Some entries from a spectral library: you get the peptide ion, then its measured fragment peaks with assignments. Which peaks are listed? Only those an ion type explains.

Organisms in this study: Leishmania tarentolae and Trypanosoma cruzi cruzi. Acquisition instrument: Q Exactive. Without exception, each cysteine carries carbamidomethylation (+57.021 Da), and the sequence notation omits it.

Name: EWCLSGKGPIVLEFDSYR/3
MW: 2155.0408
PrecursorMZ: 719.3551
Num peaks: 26
175.1189 16 y1
186.1241 15 internal GK
288.1345 35 a2
298.1177 26 b2-H2O
316.1285 16 b2
330.1763 10 internal SGKG
425.2137 57 y3
458.1491 41 b3-H2O
476.1632 13 b3
540.2413 21 y4
571.2367 10 b4-H2O
687.3110 83 y5
712.3879 13 y12(2+)
784.4089 17 y14(2+)
784.9135 19 y14(2+) isotope
798.3369 12 y6-H2O
816.3517 83 y6
840.9500 12 y15(2+)
841.4566 16 y15(2+) isotope
900.4024 22 b8-H2O
920.9696 23 y16(2+)
929.4353 100 y7
1028.5066 28 y8
1110.5367 20 b10-H2O
1238.6356 23 y10
1295.6649 49 y11
Reliability: 99%

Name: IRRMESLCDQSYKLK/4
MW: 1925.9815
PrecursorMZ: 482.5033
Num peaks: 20
133.0435 41 immonium C(cam)
136.0760 72 immonium Y
147.1131 43 y1
253.1664 20 b2-NH3
260.1972 36 y2
270.1917 17 b2
343.6907 11 b5(2+)
375.2144 13 y6-NH3(2+)
387.2073 25 b6(2+)
388.2888 22 y3
443.7498 37 b7(2+)
492.2837 14 internal SYKL
523.7659 23 b8(2+)
551.3516 36 y4
581.2791 100 b9(2+)
638.3898 42 y5
645.3117 15 b10(2+)
749.4212 17 y6-NH3
756.3798 11 b6-NH3
869.4628 11 b7-NH3
Reliability: 99%